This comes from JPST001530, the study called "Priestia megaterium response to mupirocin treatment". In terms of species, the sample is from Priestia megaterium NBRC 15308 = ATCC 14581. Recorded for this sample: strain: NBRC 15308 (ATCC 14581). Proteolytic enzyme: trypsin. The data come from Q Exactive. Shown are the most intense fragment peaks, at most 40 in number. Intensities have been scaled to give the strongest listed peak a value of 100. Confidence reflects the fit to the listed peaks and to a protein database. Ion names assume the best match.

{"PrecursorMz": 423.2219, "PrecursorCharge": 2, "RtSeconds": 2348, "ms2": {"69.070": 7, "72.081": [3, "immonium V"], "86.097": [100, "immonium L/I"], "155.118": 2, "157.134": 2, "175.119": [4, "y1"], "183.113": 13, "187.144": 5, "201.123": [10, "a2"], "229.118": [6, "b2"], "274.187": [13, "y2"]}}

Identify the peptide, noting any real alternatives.
IDLDDVR (confidence 0.95)

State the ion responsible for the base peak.
m/z 86.097 is identified as immonium L/I, representing the immonium ion of leucine or isoleucine.

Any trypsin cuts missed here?
Zero missed sites.

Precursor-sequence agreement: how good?
Calculated m/z 423.2218 implies an error of +0.2 ppm.

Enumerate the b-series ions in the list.
b2.